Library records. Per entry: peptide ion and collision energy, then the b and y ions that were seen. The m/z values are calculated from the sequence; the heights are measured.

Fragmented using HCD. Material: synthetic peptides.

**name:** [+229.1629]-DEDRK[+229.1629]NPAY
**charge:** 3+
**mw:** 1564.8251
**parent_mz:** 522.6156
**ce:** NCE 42
mz|relative abundance|Ion
182.081|20|y1
253.118|10|y2
345.197|70|b1
350.171|42|y3
373.188|16|b4(2+)
474.240|58|b2
489.290|42|y6(2+)
546.804|36|y7(2+)
551.816|10|b5(2+)
589.267|100|b3
611.325|42|y8(2+)
745.368|22|b4
821.472|16|y5

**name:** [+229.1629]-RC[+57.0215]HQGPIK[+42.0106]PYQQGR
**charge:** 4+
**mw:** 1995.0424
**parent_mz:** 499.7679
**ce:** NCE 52
mz|relative abundance|Ion
175.119|100|y1
193.639|8|b1(2+)
232.140|39|y2
342.184|80|b3(2+)
360.199|45|y3
386.271|41|b1
406.213|68|b4(2+)
434.724|92|b5(2+)
483.250|34|b6(2+)
484.257|51|y12(3+)
488.258|65|y4
539.793|17|b7(2+)
546.302|19|b2
651.321|36|y5
683.361|23|b3
748.374|73|y6
811.419|11|b4
868.441|18|b5

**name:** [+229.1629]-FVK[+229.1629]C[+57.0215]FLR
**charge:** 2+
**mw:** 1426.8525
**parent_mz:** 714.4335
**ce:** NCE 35
mz|relative abundance|Ion
175.119|100|y1
288.203|8|y2
377.239|41|b1
435.271|7|y3
476.307|17|b2
497.301|5|b4(2+)
570.836|28|b5(2+)
595.302|8|y4
627.378|37|b6(2+)
833.565|9|b3
952.560|20|y5
993.596|8|b4
1051.628|31|y6
1140.664|21|b5

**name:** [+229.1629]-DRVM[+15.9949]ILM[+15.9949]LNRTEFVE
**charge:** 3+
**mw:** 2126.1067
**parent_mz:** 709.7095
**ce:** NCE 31
mz|relative abundance|Ion
148.060|100|y1
247.129|75|y2
251.153|25|b2(2+)
487.289|50|b6(2+)
674.370|75|b9(2+)

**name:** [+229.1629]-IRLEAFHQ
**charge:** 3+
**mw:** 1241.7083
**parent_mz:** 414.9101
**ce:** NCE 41
mz|relative abundance|Ion
147.076|36|y1
250.181|16|b2(2+)
284.135|6|y2
306.723|4|b3(2+)
343.254|15|b1
371.245|100|b4(2+)
406.763|23|b5(2+)
480.297|7|b6(2+)
499.355|6|b2
612.439|2|b3
741.482|24|b4
812.519|13|b5
959.588|2|b6

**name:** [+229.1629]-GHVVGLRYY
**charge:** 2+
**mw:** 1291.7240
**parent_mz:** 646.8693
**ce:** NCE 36
mz|relative abundance|Ion
182.081|10|y1
287.192|31|b1
311.697|9|b4(2+)
340.208|49|b5(2+)
345.145|21|y2
396.750|7|b6(2+)
424.251|100|b2
474.801|88|b7(2+)
501.246|7|y3
523.319|94|b3
556.332|14|b8(2+)
614.330|5|y4
622.387|64|b4
671.351|36|y5
679.409|63|b5
770.420|60|y6
792.493|33|b6
869.488|55|y7
1006.547|39|y8

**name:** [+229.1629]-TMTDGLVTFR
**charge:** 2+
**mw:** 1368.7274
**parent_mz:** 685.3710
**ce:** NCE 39
mz|relative abundance|Ion
175.119|54|y1
322.187|12|y2
331.218|22|b1
423.235|8|y3
462.258|14|b2
522.303|3|y4
563.306|6|b3
678.333|48|b4
692.409|100|y6
735.354|43|b5
807.436|8|y7
848.439|58|b6
908.484|12|y8
947.507|22|b7
1039.524|16|y9
1048.555|7|b8
1195.623|6|b9

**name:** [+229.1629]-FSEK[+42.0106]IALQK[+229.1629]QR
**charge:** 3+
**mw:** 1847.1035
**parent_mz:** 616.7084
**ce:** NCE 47
mz|relative abundance|Ion
175.119|100|y1
303.178|21|y2
330.721|4|y3(2+)
377.239|65|b1
382.213|9|b4(2+)
394.751|2|y4(2+)
451.293|5|y5(2+)
464.271|48|b2
474.274|2|b6(2+)
486.811|8|y6(2+)
543.353|2|y7(2+)
593.313|71|b3
628.406|5|y8(2+)
660.435|8|y3
692.927|2|y9(2+)
736.443|15|y10(2+)
763.419|94|b4
788.494|13|y4
876.503|27|b5
901.578|13|y5
947.540|19|b6
972.615|27|y6
1060.624|5|b7
1085.699|13|y7
1188.683|3|b8
1255.805|7|y8

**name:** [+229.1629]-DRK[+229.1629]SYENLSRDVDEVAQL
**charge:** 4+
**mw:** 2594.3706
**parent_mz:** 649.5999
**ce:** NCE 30
mz|relative abundance|Ion
132.102|15|y1
260.160|6|y2
345.197|4|b1
608.332|6|b11(3+)
619.351|2|b6(2+)
641.355|2|b12(3+)
679.697|42|b13(3+)
722.711|100|b14(3+)
755.734|69|b15(3+)
773.404|2|y7
779.413|74|b16(3+)
822.099|21|b17(3+)
1019.042|2|b13(2+)
1083.563|5|b14(2+)
1133.097|2|b15(2+)
1168.616|4|b16(2+)